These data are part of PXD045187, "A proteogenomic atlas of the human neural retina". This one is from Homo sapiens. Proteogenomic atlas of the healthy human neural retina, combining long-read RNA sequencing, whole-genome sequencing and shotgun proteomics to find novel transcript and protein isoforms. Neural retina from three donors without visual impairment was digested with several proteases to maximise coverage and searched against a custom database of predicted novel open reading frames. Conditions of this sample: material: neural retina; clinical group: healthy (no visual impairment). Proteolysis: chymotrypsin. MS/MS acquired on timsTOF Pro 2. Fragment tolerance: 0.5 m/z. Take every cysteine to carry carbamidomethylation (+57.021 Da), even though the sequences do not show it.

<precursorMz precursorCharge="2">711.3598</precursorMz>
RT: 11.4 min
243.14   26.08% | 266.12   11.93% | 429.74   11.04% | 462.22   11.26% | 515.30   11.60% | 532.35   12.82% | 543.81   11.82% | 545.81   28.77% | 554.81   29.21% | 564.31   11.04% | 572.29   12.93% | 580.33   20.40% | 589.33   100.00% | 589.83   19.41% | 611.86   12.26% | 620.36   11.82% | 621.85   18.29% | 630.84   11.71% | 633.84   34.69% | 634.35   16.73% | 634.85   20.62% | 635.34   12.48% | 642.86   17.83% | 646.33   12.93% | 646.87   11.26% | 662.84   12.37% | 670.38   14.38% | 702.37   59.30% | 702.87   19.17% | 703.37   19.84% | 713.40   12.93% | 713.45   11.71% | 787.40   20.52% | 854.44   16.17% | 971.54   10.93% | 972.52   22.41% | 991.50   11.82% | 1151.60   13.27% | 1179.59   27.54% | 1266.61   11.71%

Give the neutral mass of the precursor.
Computed: 1420.705 Da. Method: (m/z − 1.00728) × 2.

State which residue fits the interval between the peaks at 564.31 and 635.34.
Difference 71.03, in line with alanine (A) (residue mass 71.04).

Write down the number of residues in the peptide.
The peptide is 13 residues long.

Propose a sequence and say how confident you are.
GLRTTEEALHASH (confidence 99%)

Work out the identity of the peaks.
243.14 (y2+), 564.31 (y5+), 635.34 (y6+), 787.40 (b7+), 429.74 (b8++), 971.54 (b9+), 554.81 (b10++), 1179.59 (b11+), 1266.61 (b12+), 633.84 (b12++), 1151.60 (a11+), 702.37 (precursor-H2O++)

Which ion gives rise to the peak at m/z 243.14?
The ion y2+ accounts for m/z 243.14: the last 2 residues (SH), charge 1+.

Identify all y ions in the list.
y2, y5 and y6.